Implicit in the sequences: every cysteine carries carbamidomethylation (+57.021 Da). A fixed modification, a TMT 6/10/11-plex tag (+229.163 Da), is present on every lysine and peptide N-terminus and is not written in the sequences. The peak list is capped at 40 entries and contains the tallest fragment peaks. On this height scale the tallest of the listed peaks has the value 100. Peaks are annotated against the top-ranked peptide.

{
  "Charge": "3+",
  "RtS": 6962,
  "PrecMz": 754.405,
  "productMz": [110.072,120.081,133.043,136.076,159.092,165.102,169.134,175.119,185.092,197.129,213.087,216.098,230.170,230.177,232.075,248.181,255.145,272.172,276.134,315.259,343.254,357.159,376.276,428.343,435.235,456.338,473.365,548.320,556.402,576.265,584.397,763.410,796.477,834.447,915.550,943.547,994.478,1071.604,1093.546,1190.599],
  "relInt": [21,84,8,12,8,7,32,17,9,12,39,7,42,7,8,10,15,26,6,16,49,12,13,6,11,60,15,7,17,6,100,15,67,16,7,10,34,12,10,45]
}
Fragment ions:
| m/z | ion |
|---|---|
| 175.119 | y1 +R |
| 272.172 | y2 +P |
| 435.235 | y3 +Y |
| 548.320 | y4 +L |
| 763.410 | y6 +SQ |
| 834.447 | y7 +A |
| 994.478 | y8 +C |
| 1093.546 | y9 +V |
| 1190.599 | y10 +P |
| 343.254 | b1 +L |
| 456.338 | b2 +L |
| 584.397 | b3 +Q |
| 796.477 | b5 +PD |
| 943.547 | b6 +F |
| 1071.604 | b7 +Q |
| 255.145 | y2-NH3 |
| 315.259 | a1 |
| 428.343 | a2 |
| 556.402 | a3 |
| 915.550 | a6 |
| 169.134 | internal-PV-CO |
| 185.092 | internal-PD-CO |
| 197.129 | internal-PV |
| 213.087 | internal-PD |
| 216.098 | internal-SQ |
| 232.075 | internal-CA |
| 276.134 | internal-FQ |
| 357.159 | internal-PVC |
| 120.081 | F immonium |
| 133.043 | C(cam) immonium |
| 136.076 | Y immonium |
| 230.170 | cleaved tag |
Sequences that fit:
#1 LLQPDFQPVCASQLYPR | almost certain, 99%
Modified residues: only the fixed ones
Formula: C100[13C]4H162N25[15N]O28S
Theoretical neutral mass: 2260.1877 Da
Explained intensity: 90%
Organism: Homo sapiens
Measured neutral mass: 2260.193 Da
Order not shown by the fragments: P4-D5, S12-Q13

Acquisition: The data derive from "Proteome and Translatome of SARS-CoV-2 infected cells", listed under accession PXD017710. The biological source of the sample is Homo sapiens. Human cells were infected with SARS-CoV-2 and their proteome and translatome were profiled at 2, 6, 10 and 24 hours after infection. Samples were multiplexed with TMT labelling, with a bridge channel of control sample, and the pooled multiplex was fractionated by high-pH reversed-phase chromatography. Proteolysis was carried out with trypsin. Mass spectrometer: Q Exactive HF. Fragmentation method: HCD.